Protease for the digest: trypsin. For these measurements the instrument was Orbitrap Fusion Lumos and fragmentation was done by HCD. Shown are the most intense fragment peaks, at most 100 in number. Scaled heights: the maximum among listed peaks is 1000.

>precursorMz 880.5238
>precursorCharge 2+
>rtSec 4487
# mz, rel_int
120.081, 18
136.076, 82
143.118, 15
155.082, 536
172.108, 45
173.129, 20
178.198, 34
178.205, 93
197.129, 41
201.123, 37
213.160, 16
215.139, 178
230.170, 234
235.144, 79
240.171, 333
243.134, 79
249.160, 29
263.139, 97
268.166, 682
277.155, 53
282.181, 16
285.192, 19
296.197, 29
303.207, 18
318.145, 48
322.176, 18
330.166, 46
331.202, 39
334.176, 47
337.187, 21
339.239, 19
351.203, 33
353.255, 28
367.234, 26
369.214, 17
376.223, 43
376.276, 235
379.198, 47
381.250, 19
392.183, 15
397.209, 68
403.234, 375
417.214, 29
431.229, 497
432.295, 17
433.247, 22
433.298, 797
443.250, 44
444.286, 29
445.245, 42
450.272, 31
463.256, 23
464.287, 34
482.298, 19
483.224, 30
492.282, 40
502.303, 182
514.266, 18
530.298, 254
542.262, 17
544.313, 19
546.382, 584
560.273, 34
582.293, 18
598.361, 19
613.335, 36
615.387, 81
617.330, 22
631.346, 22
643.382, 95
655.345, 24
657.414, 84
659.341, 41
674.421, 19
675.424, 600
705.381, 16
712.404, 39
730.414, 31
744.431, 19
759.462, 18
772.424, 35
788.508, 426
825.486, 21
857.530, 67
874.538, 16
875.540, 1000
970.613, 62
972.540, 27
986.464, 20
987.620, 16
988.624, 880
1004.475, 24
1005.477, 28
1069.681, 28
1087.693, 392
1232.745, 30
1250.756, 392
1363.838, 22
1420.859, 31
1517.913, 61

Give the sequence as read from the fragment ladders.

Taking the precursor at m/z 880.5238 with its charge of 2+, we get a neutral mass of 1759.033 Da.

y series, read from the C-terminus, beginning at water plus a proton (19.018):
y1 376.276: +357.258 = K(+229.16)
y2 433.298: +57.022 = G
y3 546.382: +113.084 = L/I
y4 675.424: +129.042 = E
y5 788.508: +113.084 = L/I
y6 875.540: +87.032 = S
y7 988.624: +113.084 = L/I
y8 1087.693: +99.069 = V
y9 1250.756: +163.063 = Y
y10 1363.838: +113.082 = L/I
y11 1420.859: +57.021 = G
y12 1517.913: +97.054 = P
Spacing between the final y ion and MH+: 242.13 = a gap (could be E + L/I, in either order)

Beginning at a proton (1.007), read the b ions from the N-terminus:
b2 243.134: +242.127 = a gap (could be E + L/I, in either order)
b4 397.209: +154.075 = a gap (could be G + P, in either order)
b(n) 772.424: +375.215 = an unread stretch
b(n) 972.540: +200.116 = a gap (could be L/I + S, or T + V, in either order)

Partial sequence: [242.127]PGLYVLSLELGK[+229.1629]. Each L may be isoleucine.

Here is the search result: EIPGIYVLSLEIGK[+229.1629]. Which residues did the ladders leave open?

- EI: calculated 242.127, observed 242.127
Calculated mass 1759.033 Da; observed 1759.033 Da.

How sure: 99%
Fragment assignments: 376.276 [y1], 433.298 [y2], 546.382 [y3], 675.424 [y4], 788.508 [y5], 875.540 [y6], 988.624 [y7], 1087.693 [y8], 1250.756 [y9], 1363.838 [y10], 1420.859 [y11], 1517.913 [y12], 759.462 [y12^2+], 243.134 [b2], 397.209 [b4], 772.424 [b7], 972.540 [b9], 657.414 [y4-H2O], 857.530 [y6-H2O], 970.613 [y7-H2O], 1069.681 [y8-H2O], 1232.745 [y9-H2O], 322.176 [b3-H2O], 379.198 [b4-H2O], 492.282 [b5-H2O], 655.345 [b6-H2O], 215.139 [a2], 369.214 [a4], 744.431 [a7], 155.082 [internal PG], 173.129 [internal LS-CO], 201.123 [internal LS], 213.160 [internal VL], 235.144 [internal YV-CO], 249.160 [internal IY-CO], 263.139 [internal YV], 268.166 [internal IPG], 277.155 [internal IY], 330.166 [internal SLE], 334.176 [internal GIY], 376.223 [internal IYV], 381.250 [internal IPGI], 431.229 [internal PGIY], 433.247 [internal GIYV], 443.250 [internal LSLE], 463.256 [internal YVLS], 530.298 [internal PGIYV], 643.382 [internal PGIYVL], 136.076 [immonium Y], 230.170 [cleaved tag]